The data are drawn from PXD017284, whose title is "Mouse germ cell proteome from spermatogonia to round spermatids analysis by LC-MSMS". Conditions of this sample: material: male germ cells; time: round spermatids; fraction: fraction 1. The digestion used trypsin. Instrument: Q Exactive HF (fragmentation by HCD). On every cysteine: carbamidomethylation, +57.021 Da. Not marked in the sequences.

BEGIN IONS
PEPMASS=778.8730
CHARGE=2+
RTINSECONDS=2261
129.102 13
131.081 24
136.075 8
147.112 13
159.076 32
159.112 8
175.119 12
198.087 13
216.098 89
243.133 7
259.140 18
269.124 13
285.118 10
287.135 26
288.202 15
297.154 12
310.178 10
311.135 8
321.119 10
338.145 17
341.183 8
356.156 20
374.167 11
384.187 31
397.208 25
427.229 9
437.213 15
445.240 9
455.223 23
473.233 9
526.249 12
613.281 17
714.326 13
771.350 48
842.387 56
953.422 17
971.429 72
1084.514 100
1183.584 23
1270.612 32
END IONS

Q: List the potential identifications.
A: SAGASVIEAGTSESYK
Confidence: 0.99

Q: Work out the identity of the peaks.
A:
  129.10 y1-H2O
  131.08 a2
  136.08 imm(Y)
  147.11 y1
  159.08 b2
  198.09 b3-H2O
  216.10 b3
  243.13 internal IE
  259.14 a4
  269.12 b4-H2O
  287.14 b4
  310.18 y2
  356.16 b5-H2O
  374.17 b5
  397.21 y3
  445.24 a6
  455.22 b6-H2O
  473.23 b6
  526.25 y4
  613.28 y5
  714.33 y6
  771.35 y7
  842.39 y8
  953.42 y9-H2O
  971.43 y9
  1084.51 y10
  1183.58 y11
  1270.61 y12